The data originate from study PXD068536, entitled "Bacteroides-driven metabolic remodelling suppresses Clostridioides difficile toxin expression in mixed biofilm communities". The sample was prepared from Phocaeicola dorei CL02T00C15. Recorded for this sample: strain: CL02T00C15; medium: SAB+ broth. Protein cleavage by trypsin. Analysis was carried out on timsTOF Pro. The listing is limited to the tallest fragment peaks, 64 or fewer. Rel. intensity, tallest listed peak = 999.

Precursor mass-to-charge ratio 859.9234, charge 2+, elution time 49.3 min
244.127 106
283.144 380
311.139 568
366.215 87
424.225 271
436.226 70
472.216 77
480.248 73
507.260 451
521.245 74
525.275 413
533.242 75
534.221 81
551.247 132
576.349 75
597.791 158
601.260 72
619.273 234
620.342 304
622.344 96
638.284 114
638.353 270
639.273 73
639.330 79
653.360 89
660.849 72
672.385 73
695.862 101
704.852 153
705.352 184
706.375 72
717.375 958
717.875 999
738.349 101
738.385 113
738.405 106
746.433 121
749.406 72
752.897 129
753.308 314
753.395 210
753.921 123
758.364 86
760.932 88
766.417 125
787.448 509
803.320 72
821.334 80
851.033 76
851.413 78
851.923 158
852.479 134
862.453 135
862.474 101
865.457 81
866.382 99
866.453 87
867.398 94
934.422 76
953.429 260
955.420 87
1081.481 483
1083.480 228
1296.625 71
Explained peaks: 436.23 -> y4; 551.25 -> y5 +D; 638.28 -> y6 +S; 753.31 -> y7 +D; 866.38 -> y8 +L; 953.43 -> y9 +S; 1081.48 -> y10 +Q; 597.79 -> y11^2+ +I; 704.85 -> y13^2+ +IT; 311.14 -> b2 +FY; 424.23 -> b3 +I; 525.28 -> b4 +T; 638.35 -> b5 +I; 766.42 -> b6 +Q; 533.24 -> y5-H2O; 534.22 -> y5-NH3; 507.26 -> b4-H2O; 620.34 -> b5-H2O; 283.14 -> a2; 851.41 -> precursor-NH3^2+; 705.35 -> y13^2+ M+1
Sequence: FYITIQSLDSDGMTK
Reliability: confident
Modifications: none; Calculated monoisotopic mass: 1717.8233 Da; Precursor error: +5.2 ppm; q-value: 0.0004